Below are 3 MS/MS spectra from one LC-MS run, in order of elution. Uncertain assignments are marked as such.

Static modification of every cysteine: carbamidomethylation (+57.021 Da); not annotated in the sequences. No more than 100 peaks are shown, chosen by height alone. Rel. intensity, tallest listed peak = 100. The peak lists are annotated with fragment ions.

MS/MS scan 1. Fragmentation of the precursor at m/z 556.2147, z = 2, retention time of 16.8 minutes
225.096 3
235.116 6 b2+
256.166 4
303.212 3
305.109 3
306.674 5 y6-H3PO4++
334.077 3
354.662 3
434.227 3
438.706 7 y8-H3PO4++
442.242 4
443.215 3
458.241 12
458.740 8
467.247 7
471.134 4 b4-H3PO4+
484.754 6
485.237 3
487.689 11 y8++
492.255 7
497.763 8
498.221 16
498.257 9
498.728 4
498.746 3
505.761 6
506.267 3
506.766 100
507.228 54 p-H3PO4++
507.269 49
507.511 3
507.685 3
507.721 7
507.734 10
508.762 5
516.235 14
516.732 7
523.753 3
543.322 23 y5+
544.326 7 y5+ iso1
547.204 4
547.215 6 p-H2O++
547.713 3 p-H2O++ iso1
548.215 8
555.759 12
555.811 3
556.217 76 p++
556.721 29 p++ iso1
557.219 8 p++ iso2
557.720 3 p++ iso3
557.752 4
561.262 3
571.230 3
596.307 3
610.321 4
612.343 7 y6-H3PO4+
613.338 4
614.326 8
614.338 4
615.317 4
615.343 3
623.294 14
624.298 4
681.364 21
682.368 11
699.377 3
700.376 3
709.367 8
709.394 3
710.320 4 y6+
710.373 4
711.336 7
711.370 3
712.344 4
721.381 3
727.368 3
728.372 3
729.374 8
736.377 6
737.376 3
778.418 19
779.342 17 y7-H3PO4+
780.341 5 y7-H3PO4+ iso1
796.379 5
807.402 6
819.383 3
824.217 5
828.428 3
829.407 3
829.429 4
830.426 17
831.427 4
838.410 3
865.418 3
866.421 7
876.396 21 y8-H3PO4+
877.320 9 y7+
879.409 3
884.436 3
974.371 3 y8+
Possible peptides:
- HPS(+79.97)S(+79.97)PSALR 0.98

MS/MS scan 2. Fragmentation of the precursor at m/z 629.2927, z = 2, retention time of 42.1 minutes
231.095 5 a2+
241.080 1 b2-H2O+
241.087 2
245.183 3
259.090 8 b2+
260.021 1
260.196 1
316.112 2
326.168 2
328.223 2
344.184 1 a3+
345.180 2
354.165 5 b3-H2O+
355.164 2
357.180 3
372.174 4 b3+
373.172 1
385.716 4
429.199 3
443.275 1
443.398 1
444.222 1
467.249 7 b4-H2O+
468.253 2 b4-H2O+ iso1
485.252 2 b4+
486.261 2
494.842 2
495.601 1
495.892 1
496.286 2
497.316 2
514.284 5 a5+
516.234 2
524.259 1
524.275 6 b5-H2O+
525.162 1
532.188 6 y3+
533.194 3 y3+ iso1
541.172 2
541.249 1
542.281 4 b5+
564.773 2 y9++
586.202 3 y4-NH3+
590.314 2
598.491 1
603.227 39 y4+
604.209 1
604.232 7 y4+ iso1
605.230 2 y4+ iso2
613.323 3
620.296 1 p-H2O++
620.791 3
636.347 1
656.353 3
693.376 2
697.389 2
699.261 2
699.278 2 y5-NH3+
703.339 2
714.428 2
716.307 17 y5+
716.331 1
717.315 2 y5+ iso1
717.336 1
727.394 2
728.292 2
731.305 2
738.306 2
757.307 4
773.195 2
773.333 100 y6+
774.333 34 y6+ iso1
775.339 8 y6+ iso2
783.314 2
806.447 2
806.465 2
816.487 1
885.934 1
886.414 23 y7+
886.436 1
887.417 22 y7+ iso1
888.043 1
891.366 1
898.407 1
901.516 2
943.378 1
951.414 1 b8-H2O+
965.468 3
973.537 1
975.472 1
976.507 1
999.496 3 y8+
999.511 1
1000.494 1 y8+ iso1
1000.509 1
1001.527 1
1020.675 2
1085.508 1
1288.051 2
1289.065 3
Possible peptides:
- EELIGIAY(+79.97)NR 0.99

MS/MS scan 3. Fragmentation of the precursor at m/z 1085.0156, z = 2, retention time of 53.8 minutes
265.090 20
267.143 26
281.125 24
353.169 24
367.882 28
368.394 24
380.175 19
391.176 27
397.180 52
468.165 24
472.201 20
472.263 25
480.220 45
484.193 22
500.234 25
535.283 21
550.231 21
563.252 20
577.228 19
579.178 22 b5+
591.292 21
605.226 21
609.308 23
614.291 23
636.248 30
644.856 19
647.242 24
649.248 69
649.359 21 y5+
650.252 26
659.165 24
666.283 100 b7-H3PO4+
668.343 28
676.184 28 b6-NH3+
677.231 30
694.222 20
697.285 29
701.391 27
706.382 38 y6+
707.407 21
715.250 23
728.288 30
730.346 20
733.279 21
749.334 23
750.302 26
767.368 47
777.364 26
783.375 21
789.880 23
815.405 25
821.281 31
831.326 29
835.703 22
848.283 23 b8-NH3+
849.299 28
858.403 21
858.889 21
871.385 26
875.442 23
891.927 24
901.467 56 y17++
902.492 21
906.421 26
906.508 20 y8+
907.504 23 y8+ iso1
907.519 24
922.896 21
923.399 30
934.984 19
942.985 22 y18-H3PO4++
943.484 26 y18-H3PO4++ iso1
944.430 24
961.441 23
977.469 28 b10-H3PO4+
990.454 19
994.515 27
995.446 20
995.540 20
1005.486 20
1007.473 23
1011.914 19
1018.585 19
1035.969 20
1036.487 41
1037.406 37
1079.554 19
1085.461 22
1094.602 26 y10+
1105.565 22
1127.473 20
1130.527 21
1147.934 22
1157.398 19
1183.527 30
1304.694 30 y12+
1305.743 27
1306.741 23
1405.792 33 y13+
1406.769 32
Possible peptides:
- ADT(+79.97)PNNATPITSSLGYPTLR 0.80
- ADTPNNAT(+79.97)PITSSLGYPTLR 0.05

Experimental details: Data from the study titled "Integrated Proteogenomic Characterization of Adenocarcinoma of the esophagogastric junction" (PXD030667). The sample is from Homo sapiens. The proteins were cleaved with trypsin. The mass spectrometer used for acquisition was autoflex.